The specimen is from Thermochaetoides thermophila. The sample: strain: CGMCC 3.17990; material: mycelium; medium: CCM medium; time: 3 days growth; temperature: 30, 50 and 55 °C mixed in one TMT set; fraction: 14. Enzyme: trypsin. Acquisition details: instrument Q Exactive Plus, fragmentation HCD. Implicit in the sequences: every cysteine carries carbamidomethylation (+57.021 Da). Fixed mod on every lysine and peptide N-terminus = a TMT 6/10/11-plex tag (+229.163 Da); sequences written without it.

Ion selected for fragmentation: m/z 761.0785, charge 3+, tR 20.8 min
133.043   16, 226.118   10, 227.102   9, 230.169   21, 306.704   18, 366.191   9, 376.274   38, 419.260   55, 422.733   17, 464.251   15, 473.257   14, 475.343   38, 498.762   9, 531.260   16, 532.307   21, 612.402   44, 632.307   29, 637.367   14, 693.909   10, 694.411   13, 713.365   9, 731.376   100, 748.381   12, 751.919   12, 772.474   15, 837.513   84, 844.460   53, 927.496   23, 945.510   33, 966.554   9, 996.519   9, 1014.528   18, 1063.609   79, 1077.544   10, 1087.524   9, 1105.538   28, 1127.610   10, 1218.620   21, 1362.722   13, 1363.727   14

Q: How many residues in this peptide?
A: Peptide length = 16 residues.

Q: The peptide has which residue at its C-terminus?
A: It is lysine (K).

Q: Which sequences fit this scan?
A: {"DADTVITCLPEPQHVK": "confident, 99%"}

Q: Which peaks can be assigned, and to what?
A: y1 +K (376.274); y2 +V (475.343); y3 +H (612.402); y3²⁺ (306.704); y5 +PQ (837.513); y5²⁺ (419.260); y6 +E (966.554); y7 +P (1063.609); y7²⁺ (532.307); b3 +DAD (531.260); b4 +T (632.307); b5 +V (731.376); b6 +I (844.460); b7 +T (945.510); b8 +C (1105.538); b9 +L (1218.620); b5-H2O (713.365); b7-H2O (927.496); b8-H2O (1087.524); a8 (1077.544); internal PQ (226.118); internal PE (227.102); immonium C(cam) (133.043); tag ion (230.169)

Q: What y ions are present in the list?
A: y1, y2, y3, y5, y6 and y7.